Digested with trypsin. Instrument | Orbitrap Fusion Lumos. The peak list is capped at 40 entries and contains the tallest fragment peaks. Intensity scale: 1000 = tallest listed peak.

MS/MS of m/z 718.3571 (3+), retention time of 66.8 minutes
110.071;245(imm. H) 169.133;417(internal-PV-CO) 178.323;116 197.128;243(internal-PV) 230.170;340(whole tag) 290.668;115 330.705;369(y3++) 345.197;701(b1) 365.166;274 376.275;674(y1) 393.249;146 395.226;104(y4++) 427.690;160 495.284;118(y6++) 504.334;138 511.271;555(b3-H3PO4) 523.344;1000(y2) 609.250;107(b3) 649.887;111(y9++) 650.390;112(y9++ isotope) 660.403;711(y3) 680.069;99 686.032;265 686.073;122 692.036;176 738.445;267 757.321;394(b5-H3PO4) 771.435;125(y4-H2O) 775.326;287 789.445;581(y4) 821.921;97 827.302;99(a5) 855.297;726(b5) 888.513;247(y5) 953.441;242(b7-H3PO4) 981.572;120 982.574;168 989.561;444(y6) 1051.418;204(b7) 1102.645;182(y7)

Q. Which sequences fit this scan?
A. (+229.16)-DPS(+79.97)PC(+45.99)PVITVEHFK(+229.16)
Conf.: almost certain, 99%

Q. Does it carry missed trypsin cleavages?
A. The peptide contains none.

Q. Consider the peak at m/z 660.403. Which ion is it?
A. m/z 660.403: y3, the last 3 residues (HFK), charge 1+.

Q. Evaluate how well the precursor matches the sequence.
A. Error in ppm: -0.4 (calculated m/z 718.3574).

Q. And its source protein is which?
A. AP2 associated kinase 1 (Aak1, A0A571BEI2), residues 141 to 154.